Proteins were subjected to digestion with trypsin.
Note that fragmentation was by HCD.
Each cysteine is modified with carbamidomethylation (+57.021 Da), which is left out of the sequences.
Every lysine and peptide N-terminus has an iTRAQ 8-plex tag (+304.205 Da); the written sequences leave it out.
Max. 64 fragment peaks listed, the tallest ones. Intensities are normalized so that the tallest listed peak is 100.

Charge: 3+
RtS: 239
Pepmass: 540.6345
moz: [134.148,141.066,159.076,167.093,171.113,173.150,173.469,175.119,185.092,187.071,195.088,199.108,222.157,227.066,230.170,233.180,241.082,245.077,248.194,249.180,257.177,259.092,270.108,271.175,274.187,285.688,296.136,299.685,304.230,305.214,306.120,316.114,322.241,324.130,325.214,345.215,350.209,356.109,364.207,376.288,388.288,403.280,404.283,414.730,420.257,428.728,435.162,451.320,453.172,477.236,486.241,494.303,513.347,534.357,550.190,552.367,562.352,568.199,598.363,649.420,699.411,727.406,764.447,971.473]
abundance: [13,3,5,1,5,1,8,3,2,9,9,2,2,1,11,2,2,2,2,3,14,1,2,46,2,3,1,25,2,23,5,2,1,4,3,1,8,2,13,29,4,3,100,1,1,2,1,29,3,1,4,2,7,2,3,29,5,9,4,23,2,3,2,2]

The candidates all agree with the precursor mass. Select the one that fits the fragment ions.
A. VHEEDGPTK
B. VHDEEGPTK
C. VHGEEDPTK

Candidate C, VHGEEDPTK. For the b and y ions, the match counts are 8 for A, 8 for B and 14 for C.

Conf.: very high
What each peak is: {"int. GE-CO": 159.076, "int. HG-CO": 167.093, "int. PT-CO": 171.113, "int. GE": 187.071, "int. HG": 195.088, "int. PT": 199.108, "int. ED-H2O": 227.066, "int. EE-H2O": 241.082, "int. ED": 245.077, "int. EE": 259.092, "b2^2": 271.175, "b3^2": 299.685, "intact tag": 305.214, "int. HGE-H2O": 306.120, "int. GEE": 316.114, "int. HGE": 324.130, "y3^2": 325.214, "b4^2": 364.207, "a1": 376.288, "b1": 404.283, "b5^2": 428.728, "y1": 451.320, "int. HGEE": 453.172, "b6-H2O^2": 477.236, "b6^2": 486.241, "a2": 513.347, "y2-H2O": 534.357, "y2": 552.367, "b3": 598.363, "y3": 649.420, "a4": 699.411, "b4": 727.406, "y4": 764.447, "b6": 971.473}